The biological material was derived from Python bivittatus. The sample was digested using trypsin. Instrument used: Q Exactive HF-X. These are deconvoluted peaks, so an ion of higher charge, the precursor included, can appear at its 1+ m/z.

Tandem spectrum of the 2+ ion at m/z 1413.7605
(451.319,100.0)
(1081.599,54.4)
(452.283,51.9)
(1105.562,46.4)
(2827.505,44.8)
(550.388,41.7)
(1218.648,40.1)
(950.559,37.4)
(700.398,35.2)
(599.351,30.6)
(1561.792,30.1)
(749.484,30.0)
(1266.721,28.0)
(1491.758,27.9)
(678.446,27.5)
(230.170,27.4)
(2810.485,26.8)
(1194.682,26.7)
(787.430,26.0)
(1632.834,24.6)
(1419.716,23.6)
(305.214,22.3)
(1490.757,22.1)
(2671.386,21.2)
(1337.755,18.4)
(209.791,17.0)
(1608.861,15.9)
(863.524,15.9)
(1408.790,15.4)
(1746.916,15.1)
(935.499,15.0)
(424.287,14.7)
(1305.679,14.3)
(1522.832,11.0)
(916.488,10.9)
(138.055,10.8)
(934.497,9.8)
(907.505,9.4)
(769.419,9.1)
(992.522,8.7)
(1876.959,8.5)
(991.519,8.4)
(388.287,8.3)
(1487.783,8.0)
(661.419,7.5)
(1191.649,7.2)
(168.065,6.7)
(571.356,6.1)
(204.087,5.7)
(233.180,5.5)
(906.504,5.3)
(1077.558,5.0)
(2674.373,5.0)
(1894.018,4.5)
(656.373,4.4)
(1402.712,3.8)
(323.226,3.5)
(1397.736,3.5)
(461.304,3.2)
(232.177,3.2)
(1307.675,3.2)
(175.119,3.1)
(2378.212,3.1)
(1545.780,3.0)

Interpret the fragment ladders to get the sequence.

The neutral mass of the precursor (m/z 1413.7605, 2+) is 2825.506 Da.

y series, reading in from the C-terminus, initial value water plus a proton (19.018):
y1 451.319: +432.301 = K(+304.21)
y2 550.388: +99.069 = V
y3 678.446: +128.058 = Q
y4 749.484: +71.038 = A
y5 863.524: +114.040 = N
y6 950.559: +87.035 = S
y7 1081.599: +131.040 = M
y8 1194.682: +113.083 = L/I
y? 1608.861: +414.179 = an open gap
Step from the last y ion to MH+: 1217.65 = an open gap

The b series goes from the N-terminus, and its starting value is a proton (1.007):
b1 452.283: +451.276 = F with the terminal +304.21
b2 599.351: +147.068 = F
b3 700.398: +101.047 = T
b4 787.430: +87.032 = S
b5 934.497: +147.067 = F
b6 991.519: +57.022 = G
b7 1105.562: +114.043 = N
b8 1218.648: +113.086 = L/I
b9 1305.679: +87.031 = S
b10 1419.716: +114.037 = N
b11 1490.757: +71.041 = A
b12 1561.792: +71.035 = A
b13 1632.834: +71.042 = A
b15 1876.959: +244.125 = maybe F + P, or L/I + M; order not shown

The matched peptide is (+304.21)-FFTSFGNLSNAAAIMSNAQVK(+304.21), calculated mass 2825.503 Da. Caveat: nothing in these steps tells L from I.

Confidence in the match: near certain
Fragment matches:
- 305.214: tag ion
- 424.287: a1
- 451.319: y1
- 452.283: b1
- 550.388: y2
- 571.356: a2
- 599.351: b2
- 661.419: y3-NH3
- 678.446: y3
- 700.398: b3
- 749.484: y4
- 769.419: b4-H2O
- 787.430: b4
- 863.524: y5
- 906.504: a5
- 916.488: b5-H2O
- 934.497: b5
- 950.559: y6
- 991.519: b6
- 992.522: b6 isotope
- 1077.558: a7
- 1081.599: y7
- 1105.562: b7
- 1194.682: y8
- 1218.648: b8
- 1305.679: b9
- 1419.716: b10
- 1490.757: b11
- 1491.758: b11 isotope
- 1561.792: b12
- 1608.861: y13
- 1632.834: b13
- 1876.959: b15